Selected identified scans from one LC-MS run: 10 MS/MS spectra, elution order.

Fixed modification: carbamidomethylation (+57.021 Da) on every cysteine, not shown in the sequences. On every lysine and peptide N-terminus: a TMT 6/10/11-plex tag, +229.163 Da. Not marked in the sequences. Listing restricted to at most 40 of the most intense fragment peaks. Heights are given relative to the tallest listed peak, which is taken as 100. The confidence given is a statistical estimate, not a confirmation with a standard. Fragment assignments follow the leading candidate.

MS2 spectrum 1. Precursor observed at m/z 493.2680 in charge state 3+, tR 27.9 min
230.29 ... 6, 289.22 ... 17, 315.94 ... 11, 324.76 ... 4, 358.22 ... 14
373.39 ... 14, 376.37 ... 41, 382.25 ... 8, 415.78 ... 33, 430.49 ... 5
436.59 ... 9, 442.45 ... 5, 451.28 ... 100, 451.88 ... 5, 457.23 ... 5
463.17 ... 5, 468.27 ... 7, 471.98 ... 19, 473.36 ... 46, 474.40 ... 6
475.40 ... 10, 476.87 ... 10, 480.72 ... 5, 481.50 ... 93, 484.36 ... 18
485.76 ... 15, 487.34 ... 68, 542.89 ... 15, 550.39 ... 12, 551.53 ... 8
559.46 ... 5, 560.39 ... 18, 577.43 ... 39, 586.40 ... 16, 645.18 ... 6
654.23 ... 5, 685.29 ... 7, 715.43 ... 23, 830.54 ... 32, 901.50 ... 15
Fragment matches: 376.37 (y1), 577.43 (y3), 289.22 (y3++), 324.76 (y4++), 382.25 (y5++), 473.36 (b2), 586.40 (b3), 715.43 (b4), 830.54 (b5), 415.78 (b5++), 901.50 (b6), 451.28 (b6++), 559.46 (y3-H2O), 560.39 (y3-NH3), 315.94 (y4-H2O++), 373.39 (y5-H2O++), 442.45 (b6-H2O++), 485.76 (b7-H2O++), 542.89 (b8-H2O++), 358.22 (b1 or b4++), 487.34 (prec-H2O+++), 474.40 (b2 13C)
Interpretation: QDLEDASNK
Certainty: confident
Chemical formula: C56[13C]8H106N14[15N]2O23
Precursor mass error: -0.3 ppm
Cleavages seen: 6 of 8
Taxon: Homo sapiens

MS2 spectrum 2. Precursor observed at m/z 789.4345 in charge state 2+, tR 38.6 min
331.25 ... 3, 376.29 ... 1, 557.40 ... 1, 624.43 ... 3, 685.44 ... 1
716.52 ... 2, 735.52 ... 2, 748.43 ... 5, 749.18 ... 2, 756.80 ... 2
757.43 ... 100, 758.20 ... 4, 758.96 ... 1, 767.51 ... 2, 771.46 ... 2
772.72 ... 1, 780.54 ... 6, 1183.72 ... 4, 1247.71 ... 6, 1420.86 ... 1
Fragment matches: 376.29 (y1), 1247.71 (y8), 624.43 (y8++), 331.25 (b1), 557.40 (b3), 685.44 (b4)
Interpretation: TPEQIM[Oxidation]QEK
Certainty: fairly confident
Chemical formula: C62[13C]8H118N14[15N]2O22S
Precursor mass error: +0.5 ppm
Cleavages seen: 4 of 8
Taxon: Homo sapiens

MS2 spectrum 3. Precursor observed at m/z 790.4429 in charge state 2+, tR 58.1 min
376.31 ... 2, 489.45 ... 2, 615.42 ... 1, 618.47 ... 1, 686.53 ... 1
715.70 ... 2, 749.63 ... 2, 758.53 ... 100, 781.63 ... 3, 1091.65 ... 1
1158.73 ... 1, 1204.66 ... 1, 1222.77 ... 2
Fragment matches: 376.31 (y1), 489.45 (y2), 618.47 (y3), 615.42 (b4), 686.53 (b5), 1091.65 (b8), 781.63 (prec-H2O++)
Interpretation: QGSLAM[Oxidation]EELK
Certainty: fairly confident
Chemical formula: C62[13C]8H120N14[15N]2O22S
Precursor mass error: +1.2 ppm
Cleavages seen: 5 of 9
Taxon: Homo sapiens

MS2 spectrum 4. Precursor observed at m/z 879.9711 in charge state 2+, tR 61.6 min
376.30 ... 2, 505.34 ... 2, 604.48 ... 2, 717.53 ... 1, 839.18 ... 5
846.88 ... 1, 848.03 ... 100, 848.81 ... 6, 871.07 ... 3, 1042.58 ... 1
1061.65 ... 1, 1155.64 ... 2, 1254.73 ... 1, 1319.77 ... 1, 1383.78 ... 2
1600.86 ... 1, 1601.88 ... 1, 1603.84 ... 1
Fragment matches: 376.30 (y1), 505.34 (y2), 604.48 (y3), 717.53 (y4), 1042.58 (b7), 1155.64 (b8), 1254.73 (b9), 1383.78 (b10), 871.07 (prec-H2O++)
Interpretation: TM[Oxidation]GYSQEIVEK
Certainty: fairly confident
Chemical formula: C71[13C]8H129N15[15N]2O25S
Precursor mass error: +0.1 ppm
Cleavages seen: 4 of 10
Taxon: Homo sapiens

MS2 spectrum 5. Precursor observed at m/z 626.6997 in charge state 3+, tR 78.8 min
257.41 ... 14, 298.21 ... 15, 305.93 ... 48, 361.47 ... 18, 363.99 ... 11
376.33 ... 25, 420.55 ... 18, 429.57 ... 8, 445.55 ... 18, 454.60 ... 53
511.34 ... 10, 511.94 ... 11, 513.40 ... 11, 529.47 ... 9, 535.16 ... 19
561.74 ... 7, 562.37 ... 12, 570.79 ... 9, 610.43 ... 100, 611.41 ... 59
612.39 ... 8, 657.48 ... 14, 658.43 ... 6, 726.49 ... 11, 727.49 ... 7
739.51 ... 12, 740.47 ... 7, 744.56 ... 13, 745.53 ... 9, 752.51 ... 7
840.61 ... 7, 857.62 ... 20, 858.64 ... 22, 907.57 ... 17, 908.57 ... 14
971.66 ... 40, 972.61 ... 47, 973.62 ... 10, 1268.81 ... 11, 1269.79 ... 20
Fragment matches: 376.33 (y1), 513.40 (y2), 257.41 (y2++), 610.43 (y3), 305.93 (y3++), 739.51 (y4), 907.57 (y6), 454.60 (y6++), 529.47 (b3), 657.48 (b4), 744.56 (b5), 857.62 (b6), 429.57 (b6++), 971.66 (b7), 535.16 (b8++), 570.79 (b9++), 1268.81 (b10), 445.55 (y6-H2O++), 726.49 (b5-H2O), 840.61 (b6-NH3), 420.55 (b6-H2O++), 511.34 (y7++ or b3-H2O), 658.43 (b4 13C), 740.47 (y4 13C)
Interpretation: SVLQSINPAEPHK
Certainty: confident
Chemical formula: C78[13C]8H142N20[15N]2O24
Precursor mass error: -0.2 ppm
Cleavages seen: 10 of 12
Taxon: Homo sapiens

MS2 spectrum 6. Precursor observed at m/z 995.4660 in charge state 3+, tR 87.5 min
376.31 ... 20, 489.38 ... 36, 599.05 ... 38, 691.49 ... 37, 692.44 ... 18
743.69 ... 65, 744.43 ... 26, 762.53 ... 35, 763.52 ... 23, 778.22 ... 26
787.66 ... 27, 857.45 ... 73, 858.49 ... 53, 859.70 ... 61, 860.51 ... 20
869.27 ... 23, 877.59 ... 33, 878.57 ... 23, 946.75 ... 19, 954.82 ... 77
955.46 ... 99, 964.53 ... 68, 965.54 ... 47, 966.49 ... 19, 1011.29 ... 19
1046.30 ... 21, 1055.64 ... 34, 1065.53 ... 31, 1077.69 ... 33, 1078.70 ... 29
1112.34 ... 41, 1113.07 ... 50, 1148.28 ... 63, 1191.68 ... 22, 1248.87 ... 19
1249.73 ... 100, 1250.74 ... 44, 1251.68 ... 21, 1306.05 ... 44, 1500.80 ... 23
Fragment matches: 376.31 (y1), 489.38 (y2), 691.49 (y4), 762.53 (y5), 877.59 (y6), 964.53 (y7), 1077.69 (y8), 1249.73 (y10), 857.45 (b5), 599.05 (b8++), 743.69 (b11++), 954.82 (b15++), 1011.29 (b16++), 1112.34 (b18++), 1248.87 (b21++), 744.43 (y5-H2O), 778.22 (b12-H2O++ or b12-NH3++), 692.44 (y4 13C), 878.57 (y6 13C), 965.54 (y7 13C), 1250.74 (y10 13C)
Interpretation: CSHQDPIESSDSYGDLSDASDLK
Certainty: confident
Chemical formula: C118[13C]8H196N30[15N]2O49S
Precursor mass error: +0.1 ppm
Cleavages seen: 11 of 22
Taxon: Homo sapiens

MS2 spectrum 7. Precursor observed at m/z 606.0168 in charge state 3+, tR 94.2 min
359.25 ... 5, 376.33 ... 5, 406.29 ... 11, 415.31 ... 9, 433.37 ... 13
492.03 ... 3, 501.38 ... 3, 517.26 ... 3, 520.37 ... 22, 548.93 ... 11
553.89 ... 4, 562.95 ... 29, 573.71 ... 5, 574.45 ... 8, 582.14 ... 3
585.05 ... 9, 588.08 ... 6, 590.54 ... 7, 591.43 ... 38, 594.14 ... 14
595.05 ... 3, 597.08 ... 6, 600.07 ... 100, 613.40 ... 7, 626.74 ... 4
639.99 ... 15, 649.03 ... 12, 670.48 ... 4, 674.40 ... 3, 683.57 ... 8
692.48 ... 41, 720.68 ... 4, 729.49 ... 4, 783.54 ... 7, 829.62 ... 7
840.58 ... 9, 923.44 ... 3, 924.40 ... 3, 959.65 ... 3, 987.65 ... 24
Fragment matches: 376.33 (y1), 433.37 (y2), 520.37 (y3), 591.43 (y4), 692.48 (y5), 829.62 (y6), 517.26 (y8++), 729.49 (y12++), 359.25 (b1), 670.48 (b4), 783.54 (b5), 840.58 (b6), 987.65 (b7), 562.95 (b8++), 613.40 (b9++), 649.03 (b10++), 674.40 (y5-H2O), 406.29 (y6-H2O++), 553.89 (b8-H2O++), 639.99 (b10-H2O++), 415.31 (y6++ or y2-H2O), 600.07 (prec-H2O+++)
Interpretation: EPTLLGFHTASGK
Certainty: confident
Chemical formula: C77[13C]8H136N18[15N]2O23
Precursor mass error: -0.6 ppm
Cleavages seen: 10 of 12
Taxon: Homo sapiens

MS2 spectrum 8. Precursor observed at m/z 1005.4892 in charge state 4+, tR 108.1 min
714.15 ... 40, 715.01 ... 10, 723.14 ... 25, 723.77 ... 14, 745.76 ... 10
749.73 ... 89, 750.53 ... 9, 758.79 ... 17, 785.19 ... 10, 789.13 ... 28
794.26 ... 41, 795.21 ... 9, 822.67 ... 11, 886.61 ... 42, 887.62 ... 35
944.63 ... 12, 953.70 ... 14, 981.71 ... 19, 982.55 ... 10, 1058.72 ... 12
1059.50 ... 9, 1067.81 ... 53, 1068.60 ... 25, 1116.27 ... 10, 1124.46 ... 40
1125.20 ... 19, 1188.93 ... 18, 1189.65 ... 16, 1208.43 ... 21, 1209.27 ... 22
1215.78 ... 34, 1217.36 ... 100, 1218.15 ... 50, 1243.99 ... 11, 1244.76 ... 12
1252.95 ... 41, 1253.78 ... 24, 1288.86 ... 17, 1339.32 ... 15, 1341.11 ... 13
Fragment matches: 745.76 (y11++), 789.13 (y12++), 1067.81 (y18++), 1188.93 (y20++), 1217.36 (y21++), 1252.95 (y22++), 886.61 (b6), 1215.78 (b9), 981.71 (b7-H2O or y16++), 1124.46 (y8 or y19++)
Interpretation: LNAQTEISEQTAAGELDGGNDVSDLHSSEETNTK
Certainty: fairly confident
Chemical formula: C159[13C]8H270N44[15N]2O68
Precursor mass error: -0.4 ppm
Cleavages seen: 8 of 33
Taxon: Homo sapiens

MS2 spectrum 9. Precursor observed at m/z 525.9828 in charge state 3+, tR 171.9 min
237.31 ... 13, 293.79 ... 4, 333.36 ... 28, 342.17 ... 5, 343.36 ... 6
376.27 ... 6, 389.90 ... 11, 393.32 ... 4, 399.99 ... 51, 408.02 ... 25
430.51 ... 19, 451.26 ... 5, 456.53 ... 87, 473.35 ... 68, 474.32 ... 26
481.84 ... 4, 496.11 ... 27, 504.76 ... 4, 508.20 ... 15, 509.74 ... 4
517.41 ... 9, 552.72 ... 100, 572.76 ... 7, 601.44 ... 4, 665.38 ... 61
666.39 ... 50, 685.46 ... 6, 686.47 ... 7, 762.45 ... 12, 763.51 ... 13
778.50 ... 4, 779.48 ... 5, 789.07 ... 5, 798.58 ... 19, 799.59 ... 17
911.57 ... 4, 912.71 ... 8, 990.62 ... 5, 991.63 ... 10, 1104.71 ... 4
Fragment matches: 376.27 (y1), 473.35 (y2), 237.31 (y2++), 293.79 (y3++), 408.02 (y5++), 762.45 (b5), 430.51 (b6++), 990.62 (b7), 496.11 (b7++), 552.72 (b8++), 474.32 (y2 13C)
Interpretation: NISAFPMLPK
Certainty: fairly confident
Chemical formula: C68[13C]8H124N14[15N]2O17S
Precursor mass error: +0.4 ppm
Cleavages seen: 5 of 9
Taxon: Homo sapiens

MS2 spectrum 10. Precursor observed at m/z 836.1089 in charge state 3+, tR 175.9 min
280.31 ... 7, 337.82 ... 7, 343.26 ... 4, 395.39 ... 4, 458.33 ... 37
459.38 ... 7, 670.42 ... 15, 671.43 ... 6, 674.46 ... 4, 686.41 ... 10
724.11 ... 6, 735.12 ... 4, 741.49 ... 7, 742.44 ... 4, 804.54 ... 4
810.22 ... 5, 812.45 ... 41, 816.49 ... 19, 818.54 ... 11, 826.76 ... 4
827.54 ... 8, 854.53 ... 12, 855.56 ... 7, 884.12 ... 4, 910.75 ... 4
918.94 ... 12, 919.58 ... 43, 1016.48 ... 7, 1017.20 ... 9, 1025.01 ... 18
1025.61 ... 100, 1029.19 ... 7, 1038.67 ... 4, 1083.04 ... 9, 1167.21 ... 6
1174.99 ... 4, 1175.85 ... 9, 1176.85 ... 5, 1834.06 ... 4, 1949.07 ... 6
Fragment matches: 280.31 (y4++), 674.46 (y5), 337.82 (y5++), 395.39 (y6++), 686.41 (y11++), 735.12 (y12++), 918.94 (y16++), 1025.01 (y18++), 343.26 (b1), 458.33 (b2), 670.42 (b4), 741.49 (b5), 854.53 (b6), 1038.67 (b8), 459.38 (b2 13C), 671.43 (b4 13C), 742.44 (b5 13C), 855.56 (b6 13C)
Interpretation: LDPDAIPSPIQVIEDDRNNR
Certainty: confident
Chemical formula: C104[13C]4H177N30[15N]O37
Precursor mass error: +0.9 ppm
Cleavages seen: 10 of 19
Taxon: Homo sapiens

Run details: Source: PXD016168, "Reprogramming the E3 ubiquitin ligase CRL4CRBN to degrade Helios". Material from Homo sapiens was analysed. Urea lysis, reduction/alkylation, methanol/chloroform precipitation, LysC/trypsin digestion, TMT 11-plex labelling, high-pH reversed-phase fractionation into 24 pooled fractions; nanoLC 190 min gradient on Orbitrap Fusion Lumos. The proteins had been digested by trypsin. Spectra were acquired by CID fragmentation; the instrument was Orbitrap Fusion Lumos. Fragments were measured at unit resolution, so match them within 0.5 m/z.